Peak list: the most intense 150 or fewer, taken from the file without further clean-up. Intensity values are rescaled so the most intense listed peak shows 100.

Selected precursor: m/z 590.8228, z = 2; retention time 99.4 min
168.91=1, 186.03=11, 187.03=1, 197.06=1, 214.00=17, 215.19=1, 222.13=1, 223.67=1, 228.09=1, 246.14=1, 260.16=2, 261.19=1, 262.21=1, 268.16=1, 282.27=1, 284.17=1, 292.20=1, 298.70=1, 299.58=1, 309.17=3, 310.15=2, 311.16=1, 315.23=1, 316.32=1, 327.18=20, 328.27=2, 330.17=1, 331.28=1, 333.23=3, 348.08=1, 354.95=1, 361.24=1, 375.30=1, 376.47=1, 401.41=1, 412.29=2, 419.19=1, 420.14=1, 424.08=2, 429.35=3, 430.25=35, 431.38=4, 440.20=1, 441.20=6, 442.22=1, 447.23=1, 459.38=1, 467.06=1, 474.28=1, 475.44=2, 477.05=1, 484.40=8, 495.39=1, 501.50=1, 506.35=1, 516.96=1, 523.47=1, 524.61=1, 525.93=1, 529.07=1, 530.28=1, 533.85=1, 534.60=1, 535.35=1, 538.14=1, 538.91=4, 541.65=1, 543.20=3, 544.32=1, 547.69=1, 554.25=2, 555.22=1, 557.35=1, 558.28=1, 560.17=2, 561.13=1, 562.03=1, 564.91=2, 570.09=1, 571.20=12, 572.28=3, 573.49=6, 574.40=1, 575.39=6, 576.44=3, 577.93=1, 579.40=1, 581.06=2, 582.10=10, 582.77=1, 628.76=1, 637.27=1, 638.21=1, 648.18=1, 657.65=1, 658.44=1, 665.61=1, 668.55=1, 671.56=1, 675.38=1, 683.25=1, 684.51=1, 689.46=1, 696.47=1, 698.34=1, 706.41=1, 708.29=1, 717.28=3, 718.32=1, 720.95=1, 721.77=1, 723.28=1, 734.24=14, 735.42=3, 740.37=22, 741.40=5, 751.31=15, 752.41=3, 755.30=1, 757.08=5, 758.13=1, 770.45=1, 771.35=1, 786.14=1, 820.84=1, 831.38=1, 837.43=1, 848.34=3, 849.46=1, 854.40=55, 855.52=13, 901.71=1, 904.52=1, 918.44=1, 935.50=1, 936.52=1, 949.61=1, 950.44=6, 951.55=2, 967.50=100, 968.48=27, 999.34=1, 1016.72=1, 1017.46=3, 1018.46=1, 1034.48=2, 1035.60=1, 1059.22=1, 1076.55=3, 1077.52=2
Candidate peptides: {"NVLNFYPSVK": "high"}
PTMs: none; Formula: C56H85N13O15; Calculated monoisotopic mass: 1179.6288 Da; Precursor error: +1.9 ppm; Share of listed intensity explained: 79%; Backbone bonds with an ion: 6 of 9
Matched peaks:
y3 333.23
y4 430.25
y6 740.37
y7 854.40
y8 967.50
y8^2 484.40
b2 214.00
b3 327.18
b4 441.20
b6 751.31
b7 848.34
b9 1034.48
y5-H2O 575.39
y8-NH3 950.44
b3-H2O 309.17
b4-NH3 424.08
b5-NH3 571.20
b6-NH3 734.24
b9-NH3 1017.46
a2 186.03
precursor-H2O^2 582.10
y4+i 431.38
b4+i 442.22
b5-NH3+i 572.28
y5-H2O+i 576.44
b6-NH3+i 735.42
y6+i 741.40
b6+i 752.41
b7+i 849.46
y7+i 855.52
y8-NH3+i 951.55
y8+i 968.48
b9-NH3+i 1018.46
b9+i 1035.60

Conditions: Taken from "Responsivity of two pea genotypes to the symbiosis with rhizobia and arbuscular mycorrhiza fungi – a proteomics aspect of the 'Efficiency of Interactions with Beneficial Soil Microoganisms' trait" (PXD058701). The biological source of the sample is Lathyrus oleraceus. Recorded for this sample: strain: k-3358 (low responsive); material: root; treatment: Rhizobium leguminosarum bv. viciae RCAM 1026 + arbuscular mycorrhizal fungi; time: 4 weeks growth; medium: non-sterile soil. The protease used was trypsin. Mass spectrometer: LTQ Orbitrap. Fragmentation method: CID. Fragment tolerance: 0.5 m/z.